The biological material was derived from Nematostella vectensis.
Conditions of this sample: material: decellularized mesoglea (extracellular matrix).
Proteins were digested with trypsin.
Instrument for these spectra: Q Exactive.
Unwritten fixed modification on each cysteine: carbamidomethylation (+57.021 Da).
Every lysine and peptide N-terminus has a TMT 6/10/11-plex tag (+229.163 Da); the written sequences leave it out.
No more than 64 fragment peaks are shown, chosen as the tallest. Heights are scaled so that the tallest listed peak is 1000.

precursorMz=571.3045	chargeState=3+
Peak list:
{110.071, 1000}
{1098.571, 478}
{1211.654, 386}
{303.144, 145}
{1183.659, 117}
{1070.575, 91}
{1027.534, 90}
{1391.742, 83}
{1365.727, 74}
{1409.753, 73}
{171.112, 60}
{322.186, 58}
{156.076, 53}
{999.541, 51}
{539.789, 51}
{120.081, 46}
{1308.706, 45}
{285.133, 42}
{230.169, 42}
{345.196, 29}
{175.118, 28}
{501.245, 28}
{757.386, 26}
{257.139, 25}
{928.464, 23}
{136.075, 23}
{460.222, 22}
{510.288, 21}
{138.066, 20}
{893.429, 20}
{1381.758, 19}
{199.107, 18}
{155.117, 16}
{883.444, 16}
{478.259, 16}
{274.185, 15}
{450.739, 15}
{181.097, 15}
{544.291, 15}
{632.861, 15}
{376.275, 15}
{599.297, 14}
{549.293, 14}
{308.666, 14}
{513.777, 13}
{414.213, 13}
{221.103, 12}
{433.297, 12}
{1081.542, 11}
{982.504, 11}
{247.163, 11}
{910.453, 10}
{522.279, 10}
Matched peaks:
mz,ion
303.144,y2 +HF
501.245,y4 +PT
345.196,b1 +D
460.222,b2 +D
308.666,b3++ +R
414.213,b5++ +PN
928.464,b6 +T
1027.534,b7 +V
1098.571,b8 +A
1211.654,b9 +I
1308.706,b10 +P
1409.753,b11 +T
285.133,y2-H2O
982.504,y9-NH3
539.789,y10-H2O++
599.297,b3-NH3
910.453,b6-H2O
1081.542,b8-NH3
1391.742,b11-H2O
999.541,a7
1070.575,a8
1183.659,a9
1381.758,a11
171.112,int(VA)
181.097,int(PT-H2O)
199.107,int(PT)
110.071,imm H
120.081,imm F
230.169,whole tag
Assignment: DDRPNTVAIPTHF
Assignment confidence: 99%
Other contenders: nothing close
PTMs: only the fixed ones
Molecular formula: C73[13C]4H119N20[15N]O23
Mass error: +1.4 ppm
Explained intensity: 85%
Observed mass: 1710.892 Da